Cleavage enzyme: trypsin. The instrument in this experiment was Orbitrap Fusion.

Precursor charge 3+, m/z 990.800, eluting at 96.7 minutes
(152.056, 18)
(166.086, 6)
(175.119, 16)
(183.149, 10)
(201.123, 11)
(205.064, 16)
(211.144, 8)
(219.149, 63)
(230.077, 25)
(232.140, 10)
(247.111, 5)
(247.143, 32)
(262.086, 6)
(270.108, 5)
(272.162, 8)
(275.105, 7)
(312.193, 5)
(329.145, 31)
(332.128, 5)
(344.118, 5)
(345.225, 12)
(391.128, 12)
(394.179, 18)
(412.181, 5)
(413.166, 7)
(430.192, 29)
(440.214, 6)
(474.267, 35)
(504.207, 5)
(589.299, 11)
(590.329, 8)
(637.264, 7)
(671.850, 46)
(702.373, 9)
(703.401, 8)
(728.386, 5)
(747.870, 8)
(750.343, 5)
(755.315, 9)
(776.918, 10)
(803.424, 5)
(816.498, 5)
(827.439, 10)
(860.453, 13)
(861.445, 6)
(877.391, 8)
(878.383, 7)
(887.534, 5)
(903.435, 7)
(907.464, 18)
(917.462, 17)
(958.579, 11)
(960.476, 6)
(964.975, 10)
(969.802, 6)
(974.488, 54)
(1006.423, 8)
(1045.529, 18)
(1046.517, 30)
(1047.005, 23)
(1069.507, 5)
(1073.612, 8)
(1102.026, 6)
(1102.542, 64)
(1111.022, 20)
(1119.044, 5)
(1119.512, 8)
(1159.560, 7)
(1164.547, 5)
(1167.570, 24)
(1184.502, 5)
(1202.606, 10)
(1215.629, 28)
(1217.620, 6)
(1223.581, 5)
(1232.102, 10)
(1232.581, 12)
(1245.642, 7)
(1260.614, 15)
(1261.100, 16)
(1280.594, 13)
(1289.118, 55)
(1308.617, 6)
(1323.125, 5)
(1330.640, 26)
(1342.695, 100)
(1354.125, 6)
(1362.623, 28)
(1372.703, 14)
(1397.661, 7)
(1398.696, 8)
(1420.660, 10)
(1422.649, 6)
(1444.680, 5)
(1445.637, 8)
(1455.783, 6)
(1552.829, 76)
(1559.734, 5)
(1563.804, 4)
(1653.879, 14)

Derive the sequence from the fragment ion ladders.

The precursor is at m/z 990.800, its charge is 3+, and its neutral mass is 2969.378 Da.

y ladder from the C-terminus, baseline water + proton = 19.018:
y1 175.119: +156.101 = R
y2 232.140: +57.021 = G
y3 345.225: +113.085 = L/I
y4 474.267: +129.042 = E
y5 589.299: +115.032 = D
y6 702.373: +113.074 = L/I
y7 803.424: +101.051 = T
y8 860.453: +57.029 = G
y9 917.462: +57.009 = G
y10 974.488: +57.026 = G
y11 1045.529: +71.041 = A
y12 1102.542: +57.013 = G
y13 1215.629: +113.087 = L/I
y14 1330.640: +115.011 = D
y15 1444.680: +114.040 = N
Whole peptide (MH+) minus the last y ion: 1525.71 = residues left unassigned

b series, N-terminal residue first, counted from a proton (1.007):
b2 247.143: +246.136 = possibly F + V
b3 394.179: +147.036 = M(+15.99)
b? 637.264: +243.085 = possibly D + Q, or E + N, or G + W
b? 750.343: +113.079 = L/I

Joining the ladders at b 750.343 and y 1444.680: 776.37 = residues left unassigned

That gives (246.136 Da)M(ox)(243.085 Da)L(776.37 Da)NDLGAGGGTLDELGR; these steps do not settle the rest. Mass does not tell L from I, so L stands for either.

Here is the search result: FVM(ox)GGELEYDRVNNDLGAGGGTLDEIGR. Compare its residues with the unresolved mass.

Gap 246.136 -> FV (246.137)
Gap 243.085 -> GGE (243.086)
Gap 776.37 -> EYDRVN (776.345)
Peptide mass: 2969.383 Da (calculated).

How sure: very strong, 99%
Ion assignments: 175.119 -> y1, 205.064 -> int M(ox)G, 219.149 -> a2, 230.077 -> int ND, 232.140 -> y2, 247.111 -> int VM(ox), 247.143 -> b2, 262.086 -> int M(ox)GG, 272.162 -> int GTL, 344.118 -> int NND, 345.225 -> y3, 391.128 -> int M(ox)GGE, 394.179 -> b3, 474.267 -> y4, 589.299 -> y5, 637.264 -> b6, 702.373 -> y6, 750.343 -> b7, 803.424 -> y7, 860.453 -> y8, 878.383 -> b15 2+, 907.464 -> y18 2+, 917.462 -> y9, 964.975 -> y19 2+, 974.488 -> y10, 1045.529 -> y11, 1046.517 -> y20 2+, 1102.026 -> y21-H2O 2+, 1102.542 -> y12, 1111.022 -> y21 2+, 1167.570 -> y22 2+, 1215.629 -> y13, 1223.581 -> y23-NH3 2+, 1232.102 -> y23 2+, 1260.614 -> y24 2+, 1280.594 -> y25-NH3 2+, 1289.118 -> y25 2+, 1330.640 -> y14, 1354.125 -> y26-NH3 2+, 1362.623 -> y26 2+, 1444.680 -> y15